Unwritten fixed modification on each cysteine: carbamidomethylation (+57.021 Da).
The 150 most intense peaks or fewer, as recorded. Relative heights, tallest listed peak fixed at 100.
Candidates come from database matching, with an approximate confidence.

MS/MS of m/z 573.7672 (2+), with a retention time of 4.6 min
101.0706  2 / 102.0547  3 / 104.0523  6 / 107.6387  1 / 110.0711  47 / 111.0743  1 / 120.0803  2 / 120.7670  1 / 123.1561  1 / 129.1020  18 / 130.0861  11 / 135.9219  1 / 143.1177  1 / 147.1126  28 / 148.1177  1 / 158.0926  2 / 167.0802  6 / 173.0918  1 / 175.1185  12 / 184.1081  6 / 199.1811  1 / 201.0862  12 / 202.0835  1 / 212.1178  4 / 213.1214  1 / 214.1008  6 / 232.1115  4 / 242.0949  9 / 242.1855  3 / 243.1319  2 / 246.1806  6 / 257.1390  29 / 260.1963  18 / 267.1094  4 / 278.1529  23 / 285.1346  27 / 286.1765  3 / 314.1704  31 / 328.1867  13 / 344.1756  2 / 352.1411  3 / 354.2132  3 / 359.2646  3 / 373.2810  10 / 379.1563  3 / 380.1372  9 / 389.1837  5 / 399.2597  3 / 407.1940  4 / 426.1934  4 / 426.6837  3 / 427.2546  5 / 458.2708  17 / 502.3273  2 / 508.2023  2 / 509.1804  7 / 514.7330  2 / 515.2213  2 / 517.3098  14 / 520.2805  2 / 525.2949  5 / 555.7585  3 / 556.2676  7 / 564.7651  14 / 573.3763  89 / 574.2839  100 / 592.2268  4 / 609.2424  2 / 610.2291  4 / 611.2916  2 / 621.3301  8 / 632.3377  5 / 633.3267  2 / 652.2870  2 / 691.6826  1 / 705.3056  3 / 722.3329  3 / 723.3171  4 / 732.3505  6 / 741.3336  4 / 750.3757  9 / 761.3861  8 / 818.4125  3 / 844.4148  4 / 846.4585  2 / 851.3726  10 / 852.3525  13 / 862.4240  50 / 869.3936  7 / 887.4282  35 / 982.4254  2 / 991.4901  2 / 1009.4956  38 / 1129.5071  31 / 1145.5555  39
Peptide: QMHETLEMK
Conf.: firm
PTMs: none
Elemental formula: C47H79N13O16S2
Backbone bonds with an ion: 7 of 8
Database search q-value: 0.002
Neutral mass: 1145.520 Da
Order not shown by the fragments: Q1-M2
Peak labels: y1 = 147.1126, y2 = 278.1529, y3 = 407.1940, y4 = 520.2805, y5 = 621.3301, y6 = 750.3757, y7 = 887.4282, b7 = 869.3936, y1-18 = 129.1020, y1-17 = 130.0861, y3-18 = 389.1837, y6-18 = 732.3505, b2-18 = 242.0949, b3-18 = 379.1563, b3-17 = 380.1372, b4-18 = 508.2023, b4-17 = 509.1804, b5-18 = 609.2424, b5-17 = 610.2291, b6-18 = 722.3329, b6-17 = 723.3171, b7-18 = 851.3726, b7-17 = 852.3525, b7-18^2 = 426.1934, b7-17^2 = 426.6837, b8-18 = 982.4254, a1 = 101.0706, a2 = 232.1115, prec-18^2 = 564.7651, immonium E = 102.0547, immonium M = 104.0523, immonium H = 110.0711, immonium H+i = 111.0743, y1+i = 148.1177

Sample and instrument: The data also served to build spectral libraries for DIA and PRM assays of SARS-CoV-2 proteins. Proteolysis was carried out with trypsin. Recorded on Orbitrap Fusion Lumos.